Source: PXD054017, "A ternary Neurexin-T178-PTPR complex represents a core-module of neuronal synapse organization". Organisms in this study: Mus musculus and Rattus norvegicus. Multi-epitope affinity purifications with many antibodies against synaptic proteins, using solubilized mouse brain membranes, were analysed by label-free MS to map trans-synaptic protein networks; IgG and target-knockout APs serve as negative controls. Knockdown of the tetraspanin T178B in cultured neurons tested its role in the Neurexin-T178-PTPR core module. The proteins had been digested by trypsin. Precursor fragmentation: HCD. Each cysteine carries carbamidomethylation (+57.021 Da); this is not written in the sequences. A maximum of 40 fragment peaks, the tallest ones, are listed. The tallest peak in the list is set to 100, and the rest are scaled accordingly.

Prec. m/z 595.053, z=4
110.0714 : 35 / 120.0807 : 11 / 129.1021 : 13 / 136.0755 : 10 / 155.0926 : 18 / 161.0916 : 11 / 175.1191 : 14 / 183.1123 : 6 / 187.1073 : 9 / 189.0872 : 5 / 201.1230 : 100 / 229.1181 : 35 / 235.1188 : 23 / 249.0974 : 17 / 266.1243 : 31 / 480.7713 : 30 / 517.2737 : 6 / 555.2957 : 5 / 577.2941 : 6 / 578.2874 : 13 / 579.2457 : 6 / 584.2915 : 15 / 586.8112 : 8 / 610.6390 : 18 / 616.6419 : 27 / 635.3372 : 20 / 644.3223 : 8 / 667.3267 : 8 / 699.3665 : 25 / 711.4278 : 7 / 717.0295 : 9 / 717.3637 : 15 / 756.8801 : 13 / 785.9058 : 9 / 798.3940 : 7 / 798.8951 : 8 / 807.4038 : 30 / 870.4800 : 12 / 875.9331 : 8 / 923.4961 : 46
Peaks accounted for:
- 175.12: y1
- 480.77: y8++
- 586.81: y10++
- 635.34: y11++
- 699.37: y13++
- 756.88: y14++
- 807.40: y15++
- 875.93: y16++
- 584.29: y16+++
- 616.64: y17+++
- 717.03: y20+++
- 229.12: b2
- 798.39: y15-H2O++
- 798.90: y15-NH3++
- 201.12: a2
- 161.09: internal ST-CO
- 189.09: internal ST
- 235.12: internal PH
- 579.25: internal PHTN[Deamidated]GA
- 110.07: H immonium
- 120.08: F immonium
- 717.36: y20+++ isotope
Ranked matches:
- DLLSTPHTN[Deamidated]GAPPDSGFLRPQR, probability 0.80
Measured neutral mass: 2376.183 Da